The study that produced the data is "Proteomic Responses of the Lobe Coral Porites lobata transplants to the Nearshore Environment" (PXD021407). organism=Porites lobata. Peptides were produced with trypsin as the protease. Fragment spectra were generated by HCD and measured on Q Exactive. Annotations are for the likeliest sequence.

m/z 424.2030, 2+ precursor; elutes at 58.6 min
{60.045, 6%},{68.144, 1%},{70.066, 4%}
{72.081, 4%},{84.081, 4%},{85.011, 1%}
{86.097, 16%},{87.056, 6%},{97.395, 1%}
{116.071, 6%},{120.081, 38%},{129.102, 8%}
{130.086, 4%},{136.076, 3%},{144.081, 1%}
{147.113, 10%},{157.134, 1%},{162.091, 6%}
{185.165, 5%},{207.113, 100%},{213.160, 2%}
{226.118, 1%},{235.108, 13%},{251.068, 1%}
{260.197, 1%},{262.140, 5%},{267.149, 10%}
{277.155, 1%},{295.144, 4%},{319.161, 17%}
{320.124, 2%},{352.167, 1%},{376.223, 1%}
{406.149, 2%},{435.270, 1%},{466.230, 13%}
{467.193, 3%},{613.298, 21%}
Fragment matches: 147.113 is y1+ +K, 262.140 is y2+ +D, 319.161 is y3+ +G, 466.230 is y4+ +F, 613.298 is y5+ +F, 235.108 is b2+ +SF, 129.102 is y1-H2O+, 130.086 is y1-NH3+, 60.045 is a1+, 207.113 is a2+, 267.149 is internal-FF-CO, 295.144 is internal-FF, 320.124 is internal-FGD, 352.167 is internal-FFG, 467.193 is internal-FFGD, 84.081 is Imm-K-NH3, 120.081 is Imm-F
Match: SFFFGDK [99%]
Precursor mass error: +0.3 ppm
Bond coverage: 5 of 6
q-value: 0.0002
Taxon: Porites lobata
Measured neutral mass: 846.391 Da
Order taken from the database: S1-F2